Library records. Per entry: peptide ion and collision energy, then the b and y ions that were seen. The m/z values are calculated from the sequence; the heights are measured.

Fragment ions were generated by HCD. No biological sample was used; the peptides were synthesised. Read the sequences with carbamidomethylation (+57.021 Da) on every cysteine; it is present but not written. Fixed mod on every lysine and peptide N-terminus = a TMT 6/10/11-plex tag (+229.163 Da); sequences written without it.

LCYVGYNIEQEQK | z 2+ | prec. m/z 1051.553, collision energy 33
343.254  810 = b1
376.276  800 = y1
502.285  50 = y6^2
503.285  910 = b2
504.334  670 = y2
633.377  400 = y3
666.348  1000 = b3
761.435  510 = y4
765.417  930 = b4
822.438  470 = b5
890.478  460 = y5
985.501  360 = b6
1003.562  230 = y6
1099.544  490 = b7
1117.605  360 = y7
1212.628  220 = b8
1280.668  170 = y8
1337.690  770 = y9
1341.671  270 = b9
1436.758  270 = y10
1469.730  110 = b10
1598.772  120 = b11
1599.822  180 = y11
1726.831  70 = b12
1759.852  120 = y12

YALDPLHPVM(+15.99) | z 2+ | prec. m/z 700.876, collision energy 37
166.053  170 = y1
265.122  110 = y2
362.174  310 = y3
393.234  100 = b1
464.271  160 = b2
499.233  30 = y4
520.292  80 = b7^2
568.819  30 = b8^2
577.355  140 = b3
618.353  10 = b9^2
692.382  1000 = b4
709.370  30 = y6
789.434  150 = b5
902.518  430 = b6
1039.577  60 = b7

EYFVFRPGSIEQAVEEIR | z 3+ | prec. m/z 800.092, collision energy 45
175.119  1000 = y1
288.203  830 = y2
359.213  670 = b1
417.246  170 = y3
522.276  760 = b2
536.295  60 = b6^2
546.288  70 = y4
645.357  70 = y5
656.848  100 = b9^2
669.345  810 = b3
713.390  110 = b10^2
716.394  90 = y6
742.397  10 = y13^2
768.413  400 = b4
777.911  250 = b11^2
841.941  240 = b12^2
844.452  120 = y7
877.459  50 = b13^2
915.481  140 = b5
926.993  10 = b14^2
973.495  80 = y8
1071.583  20 = b6
1086.579  40 = y9
1173.611  30 = y10
1230.632  50 = y11
1327.685  200 = y12
1554.815  20 = b11

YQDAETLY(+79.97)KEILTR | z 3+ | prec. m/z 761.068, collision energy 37
175.119  750 = y1
276.167  350 = y2
389.251  270 = y3
393.234  400 = b1
494.821  70 = y6^2
502.335  260 = y4
521.292  210 = b2
616.336  70 = y7^2
631.377  90 = y5
636.319  1000 = b3
672.878  80 = y8^2
707.356  210 = b4
723.402  270 = y9^2
823.442  430 = y11^2
825.913  100 = b9^2
836.399  310 = b5
880.955  40 = y12^2
890.434  390 = b10^2
937.446  210 = b6
946.976  140 = b11^2
1050.531  80 = b7
1054.042  260 = b13^2
1231.665  50 = y7

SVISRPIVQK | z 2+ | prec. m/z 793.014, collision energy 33
317.202  250 = b1
376.276  736 = y1
416.271  319 = b2
504.334  319 = y2
528.840  83 = y7^2
529.355  278 = b3
603.403  222 = y3
605.379  208 = b9^2
634.916  139 = y9^2
772.488  861 = b5
813.540  1000 = y5
1056.673  153 = y7
1081.693  153 = b8
1169.757  167 = y8
1209.752  153 = b9